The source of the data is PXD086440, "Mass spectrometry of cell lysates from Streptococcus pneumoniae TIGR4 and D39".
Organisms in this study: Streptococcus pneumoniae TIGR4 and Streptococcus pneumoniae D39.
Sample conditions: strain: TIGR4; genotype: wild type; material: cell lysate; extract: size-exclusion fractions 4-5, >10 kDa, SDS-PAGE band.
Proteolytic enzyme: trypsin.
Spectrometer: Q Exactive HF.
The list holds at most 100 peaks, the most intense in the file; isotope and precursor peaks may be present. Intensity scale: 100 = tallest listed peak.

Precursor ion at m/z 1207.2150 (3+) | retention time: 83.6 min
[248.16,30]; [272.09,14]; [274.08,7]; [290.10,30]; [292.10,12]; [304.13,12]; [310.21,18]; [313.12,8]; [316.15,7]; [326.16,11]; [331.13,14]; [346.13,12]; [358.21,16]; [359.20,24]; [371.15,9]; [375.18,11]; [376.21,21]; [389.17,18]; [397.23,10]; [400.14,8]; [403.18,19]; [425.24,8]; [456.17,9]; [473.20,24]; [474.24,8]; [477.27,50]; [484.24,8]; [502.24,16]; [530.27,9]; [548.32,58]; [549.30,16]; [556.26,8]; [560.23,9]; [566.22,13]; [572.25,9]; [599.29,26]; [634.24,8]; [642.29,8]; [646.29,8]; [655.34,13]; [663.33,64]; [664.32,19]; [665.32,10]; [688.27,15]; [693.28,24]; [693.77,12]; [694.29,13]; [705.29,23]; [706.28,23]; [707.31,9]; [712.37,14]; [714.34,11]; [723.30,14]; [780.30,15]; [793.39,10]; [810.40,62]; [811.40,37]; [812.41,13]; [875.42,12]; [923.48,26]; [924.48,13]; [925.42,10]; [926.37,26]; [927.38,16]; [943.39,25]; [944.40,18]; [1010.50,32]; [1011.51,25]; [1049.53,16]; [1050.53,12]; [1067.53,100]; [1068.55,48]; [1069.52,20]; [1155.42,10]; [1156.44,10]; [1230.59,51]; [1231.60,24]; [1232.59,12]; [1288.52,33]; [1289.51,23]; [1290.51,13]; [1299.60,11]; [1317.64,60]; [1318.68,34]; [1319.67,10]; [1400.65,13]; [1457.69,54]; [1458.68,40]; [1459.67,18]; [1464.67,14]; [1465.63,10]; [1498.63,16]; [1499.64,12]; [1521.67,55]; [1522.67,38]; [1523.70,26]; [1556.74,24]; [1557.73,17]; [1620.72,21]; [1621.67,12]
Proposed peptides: {"AASNESYGYTEDPIVSSDIVGM(ox)SYGSLFDATQTK": "high"}
Theoretical neutral mass: 3618.6196 Da
Precursor mass error: +1.0 ppm
Matched intensity: 61%
Bonds covered: 19 of 33
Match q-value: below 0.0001
Source protein: Glyceraldehyde-3-phosphate dehydrogenase (gap, A0A0H2ZNS0)
Residues: 264-297
Order not shown by the fragments: A1-E5, T10-D12, P13-I14, V15-V20, D29-A30, T33-K34
Peak assignments:
m/z 1067.53: y10
m/z 663.33: y6
m/z 810.40: y7
m/z 1317.64: y12
m/z 1521.67: y14
m/z 1457.69: y14-CH4SO
m/z 1230.59: y11
m/z 477.27: y4
m/z 1068.55: y10 13C
m/z 1458.68: y14-CH4SO 13C
m/z 1522.67: y14 13C
m/z 811.40: y7 13C
m/z 1288.52: b12
m/z 1010.50: y9
m/z 290.10: int SSD
m/z 248.16: y2
m/z 923.48: y8
m/z 1011.51: y9 13C
m/z 943.39: b9
m/z 359.20: y3-NH3
m/z 473.20: b5
m/z 1231.60: y11 13C
m/z 705.29: b7-H2O
m/z 706.28: b7-NH3
m/z 376.21: y3
m/z 403.18: int SSDI
m/z 358.21: y3-H2O
m/z 1049.53: y10-H2O
m/z 1498.63: b14
m/z 780.30: b8
m/z 723.30: b7
m/z 331.13: int SNE
m/z 272.09: int SSD-H2O
m/z 1464.67: y13
m/z 924.48: y8 13C
m/z 812.41: y7 13C2
m/z 304.13: int VGM(ox)
m/z 1499.64: b14 13C
m/z 1050.53: y10-H2O 13C
m/z 1299.60: y12-H2O
m/z 1156.44: b11-NH3
m/z 560.23: b6
m/z 456.17: b5-NH3
m/z 313.12: int SNE-H2O
m/z 425.24: int DPIV
m/z 316.15: int SDI